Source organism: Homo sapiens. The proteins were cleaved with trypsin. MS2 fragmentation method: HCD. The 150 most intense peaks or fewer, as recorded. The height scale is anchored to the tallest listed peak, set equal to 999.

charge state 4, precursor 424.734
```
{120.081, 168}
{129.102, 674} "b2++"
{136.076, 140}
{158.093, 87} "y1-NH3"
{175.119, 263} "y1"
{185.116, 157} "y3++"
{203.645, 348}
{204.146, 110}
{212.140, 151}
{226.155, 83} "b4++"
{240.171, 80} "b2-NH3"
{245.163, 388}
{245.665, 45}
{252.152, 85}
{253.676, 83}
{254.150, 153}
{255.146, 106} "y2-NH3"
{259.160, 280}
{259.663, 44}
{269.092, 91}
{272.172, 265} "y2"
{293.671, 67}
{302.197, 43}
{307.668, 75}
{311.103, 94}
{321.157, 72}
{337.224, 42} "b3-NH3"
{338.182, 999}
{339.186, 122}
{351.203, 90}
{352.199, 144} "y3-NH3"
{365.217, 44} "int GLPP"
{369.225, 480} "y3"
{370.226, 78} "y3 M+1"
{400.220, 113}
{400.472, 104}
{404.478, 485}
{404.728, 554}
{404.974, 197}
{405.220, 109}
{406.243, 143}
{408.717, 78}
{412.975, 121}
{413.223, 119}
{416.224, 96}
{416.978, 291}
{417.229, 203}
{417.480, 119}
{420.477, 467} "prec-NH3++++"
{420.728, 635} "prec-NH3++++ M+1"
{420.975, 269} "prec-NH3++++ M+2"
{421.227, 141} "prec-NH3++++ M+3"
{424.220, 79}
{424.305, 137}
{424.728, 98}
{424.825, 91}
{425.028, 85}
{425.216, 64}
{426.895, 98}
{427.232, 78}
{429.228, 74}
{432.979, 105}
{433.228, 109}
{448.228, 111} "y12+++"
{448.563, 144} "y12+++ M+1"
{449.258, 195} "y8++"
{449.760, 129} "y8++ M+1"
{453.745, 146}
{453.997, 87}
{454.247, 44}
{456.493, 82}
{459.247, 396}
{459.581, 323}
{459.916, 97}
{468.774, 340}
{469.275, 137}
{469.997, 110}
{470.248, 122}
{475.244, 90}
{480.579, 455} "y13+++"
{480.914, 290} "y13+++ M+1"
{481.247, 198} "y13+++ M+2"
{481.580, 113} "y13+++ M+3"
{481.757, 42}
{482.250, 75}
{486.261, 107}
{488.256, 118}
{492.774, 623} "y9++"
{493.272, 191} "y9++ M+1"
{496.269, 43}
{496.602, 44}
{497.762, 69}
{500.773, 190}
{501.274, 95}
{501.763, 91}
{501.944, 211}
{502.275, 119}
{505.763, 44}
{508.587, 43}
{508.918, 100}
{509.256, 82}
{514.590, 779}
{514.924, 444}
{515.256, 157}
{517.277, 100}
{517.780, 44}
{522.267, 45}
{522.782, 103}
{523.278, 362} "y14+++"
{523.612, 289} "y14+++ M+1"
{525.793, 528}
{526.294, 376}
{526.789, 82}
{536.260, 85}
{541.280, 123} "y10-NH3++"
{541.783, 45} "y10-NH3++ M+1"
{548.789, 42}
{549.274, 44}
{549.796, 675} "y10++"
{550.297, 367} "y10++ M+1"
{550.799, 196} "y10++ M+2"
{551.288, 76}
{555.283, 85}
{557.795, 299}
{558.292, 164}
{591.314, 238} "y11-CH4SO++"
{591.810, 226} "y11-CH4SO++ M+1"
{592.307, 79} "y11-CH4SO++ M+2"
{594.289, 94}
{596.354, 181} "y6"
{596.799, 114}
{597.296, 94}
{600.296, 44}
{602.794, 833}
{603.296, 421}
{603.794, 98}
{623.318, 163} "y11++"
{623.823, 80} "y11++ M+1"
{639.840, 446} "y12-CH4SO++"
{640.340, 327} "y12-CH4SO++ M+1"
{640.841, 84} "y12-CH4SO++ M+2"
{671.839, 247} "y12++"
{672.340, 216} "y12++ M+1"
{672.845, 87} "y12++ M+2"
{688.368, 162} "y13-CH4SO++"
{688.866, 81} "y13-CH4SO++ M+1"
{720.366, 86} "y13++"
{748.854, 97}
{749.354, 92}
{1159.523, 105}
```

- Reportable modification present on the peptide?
  Yes. Reportable: oxidation on M5 and methylation on R9.

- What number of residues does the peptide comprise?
  It contains 15 residues.

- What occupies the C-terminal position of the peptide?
  Arginine (R).

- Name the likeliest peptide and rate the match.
  KKPPM[Oxidation]NSMR[Methyl]GGLPPR, probability 0.95

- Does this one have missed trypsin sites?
  Cleavage did not occur after K1; the total is 1.

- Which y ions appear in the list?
  y1, y2, y3, y6, y8, y9, y10, y11, y12, y13 and y14.